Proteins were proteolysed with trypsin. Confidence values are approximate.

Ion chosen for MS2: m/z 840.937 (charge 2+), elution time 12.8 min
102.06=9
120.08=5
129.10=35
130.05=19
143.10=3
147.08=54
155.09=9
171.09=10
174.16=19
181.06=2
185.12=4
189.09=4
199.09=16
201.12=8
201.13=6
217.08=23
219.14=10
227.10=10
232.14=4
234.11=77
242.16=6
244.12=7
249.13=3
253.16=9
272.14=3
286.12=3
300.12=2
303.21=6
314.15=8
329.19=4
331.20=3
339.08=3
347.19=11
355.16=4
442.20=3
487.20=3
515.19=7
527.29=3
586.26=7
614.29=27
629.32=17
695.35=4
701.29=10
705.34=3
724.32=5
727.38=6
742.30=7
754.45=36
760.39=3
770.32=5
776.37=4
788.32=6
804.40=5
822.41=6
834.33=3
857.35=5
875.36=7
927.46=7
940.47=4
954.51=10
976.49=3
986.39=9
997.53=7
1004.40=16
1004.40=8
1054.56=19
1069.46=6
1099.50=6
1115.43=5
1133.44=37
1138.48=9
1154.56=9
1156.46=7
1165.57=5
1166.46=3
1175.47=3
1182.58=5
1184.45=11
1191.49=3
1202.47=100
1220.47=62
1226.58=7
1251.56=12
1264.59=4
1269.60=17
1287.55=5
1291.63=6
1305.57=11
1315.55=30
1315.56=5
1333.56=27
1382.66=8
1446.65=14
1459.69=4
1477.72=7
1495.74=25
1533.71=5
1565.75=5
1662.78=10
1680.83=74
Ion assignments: 303.21 (y2) | 954.51 (y8) | 1154.56 (y10) | 1291.63 (y11) | 527.29 (b4) | 727.38 (b6) | 102.06 (Imm-E)
Possible identities:
* YIIHAEPIDPNDKR - 0.80
* another sequence or form - 0.20
Precursor neutral mass: 1679.859 Da